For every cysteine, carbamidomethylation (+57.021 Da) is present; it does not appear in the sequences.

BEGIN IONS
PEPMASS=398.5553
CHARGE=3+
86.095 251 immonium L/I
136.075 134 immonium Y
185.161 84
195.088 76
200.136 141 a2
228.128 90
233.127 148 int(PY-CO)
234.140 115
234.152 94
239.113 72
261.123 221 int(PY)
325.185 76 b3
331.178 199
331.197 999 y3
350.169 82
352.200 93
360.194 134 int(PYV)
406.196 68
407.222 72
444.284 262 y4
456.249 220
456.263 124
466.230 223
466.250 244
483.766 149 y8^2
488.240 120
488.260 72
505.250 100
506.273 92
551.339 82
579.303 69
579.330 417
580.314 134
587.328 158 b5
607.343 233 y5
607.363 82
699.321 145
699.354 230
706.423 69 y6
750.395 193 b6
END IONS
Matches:
#1 NLPYVYIPSK 99%
Modifications: none
Chemical formula: C58H88N12O15
Intensity explained: 48%
Cleavages seen: 6 of 9
Source protein: H/ACA ribonucleoprotein complex subunit 2 (NHP2, Q9NX24)
Protein positions: 102-111
Protein's organism: Homo sapiens
Measured neutral mass: 1192.644 Da

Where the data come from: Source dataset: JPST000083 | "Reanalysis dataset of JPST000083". Biological source: Homo sapiens. Sample conditions: strain: 414C2 induced pluripotent stem cell line; material: cells. Enzymatic digestion was performed using trypsin. Acquisition was done on TripleTOF 5600.